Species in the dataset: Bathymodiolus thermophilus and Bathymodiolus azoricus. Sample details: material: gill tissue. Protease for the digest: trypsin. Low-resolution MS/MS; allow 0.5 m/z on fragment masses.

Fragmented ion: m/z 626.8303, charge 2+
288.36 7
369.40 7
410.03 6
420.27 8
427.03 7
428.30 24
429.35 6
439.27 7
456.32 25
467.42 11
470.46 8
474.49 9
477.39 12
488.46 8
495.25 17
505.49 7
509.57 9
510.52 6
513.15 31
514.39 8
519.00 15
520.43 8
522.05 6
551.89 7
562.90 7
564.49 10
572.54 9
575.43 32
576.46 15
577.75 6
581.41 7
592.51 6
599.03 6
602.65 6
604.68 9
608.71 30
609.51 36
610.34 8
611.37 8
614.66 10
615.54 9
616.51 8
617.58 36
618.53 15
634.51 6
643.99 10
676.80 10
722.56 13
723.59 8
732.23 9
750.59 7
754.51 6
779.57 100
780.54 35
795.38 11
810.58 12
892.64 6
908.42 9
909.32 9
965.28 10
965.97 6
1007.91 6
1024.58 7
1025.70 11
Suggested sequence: ESSGIGFSSLLR
Confidence in the match: high, 99%
Could also be: none close
Calculated mass: 1251.6459 Da | Explained intensity: 39% | Cleavages seen: 7 of 11 | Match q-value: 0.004 | Precursor neutral mass: 1251.646 Da | Order not shown by the fragments: E1-S2, S3-G4, S9-L10, L11-R12
Matched peaks:
288.36 7 y(2)+
369.40 7 ?
410.03 6 ?
420.27 8 ?
427.03 7 ?
428.30 24 ?
429.35 6 ?
439.27 7 ?
456.32 25 b(5)-H2O+
467.42 11 ?
470.46 8 y(4)-H2O+
474.49 9 b(5)+
477.39 12 ?
488.46 8 y(4)+
495.25 17 ?
505.49 7 ?
509.57 9 ?
510.52 6 ?
513.15 31 ?
514.39 8 ?
519.00 15 y(10)++
520.43 8 ?
522.05 6 ?
551.89 7 ?
562.90 7 ?
564.49 10 ?
572.54 9 ?
575.43 32 y(5)+
576.46 15 y(5)+ M+1
577.75 6 ?
581.41 7 ?
592.51 6 ?
599.03 6 ?
602.65 6 ?
604.68 9 ?
608.71 30 ?
609.51 36 ?
610.34 8 ?
611.37 8 ?
614.66 10 ?
615.54 9 ?
616.51 8 ?
617.58 36 precursor-H2O++
618.53 15 ?
634.51 6 ?
643.99 10 ?
676.80 10 ?
722.56 13 y(6)+
723.59 8 y(6)+ M+1
732.23 9 ?
750.59 7 ?
754.51 6 ?
779.57 100 y(7)+
780.54 35 y(7)+ M+1
795.38 11 ?
810.58 12 ?
892.64 6 y(8)+
908.42 9 ?
909.32 9 ?
965.28 10 ?
965.97 6 ?
1007.91 6 ?
1024.58 7 ?
1025.70 11 ?